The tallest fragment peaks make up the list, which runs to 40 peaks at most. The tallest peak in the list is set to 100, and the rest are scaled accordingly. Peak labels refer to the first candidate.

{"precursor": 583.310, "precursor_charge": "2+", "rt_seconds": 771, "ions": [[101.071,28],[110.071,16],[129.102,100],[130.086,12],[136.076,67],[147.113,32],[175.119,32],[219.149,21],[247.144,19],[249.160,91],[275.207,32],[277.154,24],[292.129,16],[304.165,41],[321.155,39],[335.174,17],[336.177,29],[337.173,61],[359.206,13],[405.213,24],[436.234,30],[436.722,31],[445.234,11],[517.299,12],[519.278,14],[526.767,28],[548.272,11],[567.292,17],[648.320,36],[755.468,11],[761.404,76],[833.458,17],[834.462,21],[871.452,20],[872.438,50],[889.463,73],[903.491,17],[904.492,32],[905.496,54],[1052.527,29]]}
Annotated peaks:
y1+ +K	147.113
y2+ +K	275.207
y4+ +ED	519.278
y5+ +E	648.320
y6+ +I	761.404
y7+ +Q	889.463
y7++	445.234
y8+ +Y	1052.527
y8++	526.767
b2+ +LY	277.154
b3+ +Q	405.213
y1-H2O+	129.102
y1-NH3+	130.086
y7-H2O+	871.452
y7-NH3+	872.438
y7-H2O++	436.234
y7-NH3++	436.722
a2+	249.160
internal YQ	292.129
imm(Q)	101.071
imm(Y)	136.076
Likeliest peptide: LYQIEEDKK (99%)
Mods: none
Theoretical neutral mass: 1164.6027 Da
Explained intensity: 63%
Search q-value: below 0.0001
Order taken from the database: E6-D7

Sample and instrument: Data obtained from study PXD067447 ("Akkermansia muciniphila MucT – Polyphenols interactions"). In terms of species, the sample is from Akkermansia muciniphila ATCC BAA-835. Sample conditions: strain: MucT (ATCC BAA-835); material: cells; medium: basal medium; treatment: vehicle control; time: 12 h. The enzyme used for digestion was trypsin. Instrument: Orbitrap Exploris 480, HCD.